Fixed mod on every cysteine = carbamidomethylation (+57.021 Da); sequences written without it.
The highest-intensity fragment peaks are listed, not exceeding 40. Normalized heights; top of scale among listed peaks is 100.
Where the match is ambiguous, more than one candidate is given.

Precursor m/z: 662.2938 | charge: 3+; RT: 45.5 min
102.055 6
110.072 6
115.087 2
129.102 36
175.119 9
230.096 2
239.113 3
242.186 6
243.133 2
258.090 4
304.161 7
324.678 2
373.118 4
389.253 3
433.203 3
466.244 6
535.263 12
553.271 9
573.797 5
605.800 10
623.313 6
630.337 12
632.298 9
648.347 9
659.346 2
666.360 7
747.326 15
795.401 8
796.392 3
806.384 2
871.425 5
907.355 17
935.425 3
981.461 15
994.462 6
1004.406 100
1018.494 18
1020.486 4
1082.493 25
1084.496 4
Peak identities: imm E (102.055) | imm H (110.072) | y1 (175.119) | internal PC-CO (230.096) | b2 (239.113) | internal IE (243.133) | internal PC (258.090) | y2 (304.161) | b6-H2O^2+ (324.678) | internal DPC (373.118) | y3 (433.203) | b4 (466.244) | b5-H2O (535.263) | b5 (553.271) | y5 (632.298) | b6-H2O (648.347) | b6 (666.360) | y6 (747.326) | b7 (795.401) | y7 (907.355) | b9 (981.461) | y8 (1004.406)
Matches:
- HTNLSIEADPCDAQEER: 99%
Modifications: only the fixed ones
Elemental formula: C79H125N25O33S
Error: +0.2 ppm
From protein: GH25986p (knon, Q8MSH2)
Protein positions: 339-355
Precursor neutral mass: 1983.860 Da
Probably co-isolated: IKFEM(ox)EQNLR [z=2] - b2 (242.186) | b3 (389.253) | y5 (659.346) | y6 (806.384) | y7 (935.425) | y8 (1082.493)

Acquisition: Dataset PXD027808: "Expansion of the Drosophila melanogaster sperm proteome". The sample was obtained from Drosophila melanogaster. Sample conditions: strain: w1118; material: sperm from seminal vesicles; time: 7 days old; medium: cornmeal medium. Protease for the digest: trypsin. Instrument used: Q Exactive.